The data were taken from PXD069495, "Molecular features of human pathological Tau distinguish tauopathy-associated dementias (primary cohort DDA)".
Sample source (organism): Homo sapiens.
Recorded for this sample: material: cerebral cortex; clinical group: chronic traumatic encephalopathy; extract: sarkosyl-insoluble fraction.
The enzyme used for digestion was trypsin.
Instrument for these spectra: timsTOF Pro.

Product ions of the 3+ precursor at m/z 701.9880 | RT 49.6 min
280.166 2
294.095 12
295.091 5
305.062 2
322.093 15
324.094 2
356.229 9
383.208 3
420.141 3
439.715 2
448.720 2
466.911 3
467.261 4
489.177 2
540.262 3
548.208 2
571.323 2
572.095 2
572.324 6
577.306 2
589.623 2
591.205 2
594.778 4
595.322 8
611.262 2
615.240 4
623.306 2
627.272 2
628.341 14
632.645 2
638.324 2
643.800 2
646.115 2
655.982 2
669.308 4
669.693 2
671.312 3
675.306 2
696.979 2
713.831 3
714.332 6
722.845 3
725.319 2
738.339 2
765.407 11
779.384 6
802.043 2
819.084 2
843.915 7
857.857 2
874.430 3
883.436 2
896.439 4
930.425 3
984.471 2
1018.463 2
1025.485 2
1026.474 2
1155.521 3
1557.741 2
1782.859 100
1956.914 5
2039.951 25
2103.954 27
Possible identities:
1. M[Oxidation]C[Propionamide]PQLQQYEMHGPEGLR: almost certain, 99%
Molecular formula: C88H138N26O28S3
Calculated monoisotopic mass: 2102.9336 Da
Precursor error: +4.1 ppm
Intensity explained: 63%
Bonds covered: 10 of 16
Organism: Homo sapiens
Peak identities:
y5	571.323
y6	628.341
y7	765.407
y7(2+)	383.208
y8	896.439
y8(2+)	448.720
y9	1025.485
y10(2+)	594.778
y12(2+)	722.845
y13	1557.741
y13(2+)	779.384
y15	1782.859
y16	1956.914
b2	322.093
y8-18(2+)	439.715
y12-18(2+)	713.831
y12-17(2+)	714.332
y15-17(2+)	883.436
a2	294.095
precursor	2103.954
internal PQLQ	467.261
internal PQLQQ	595.322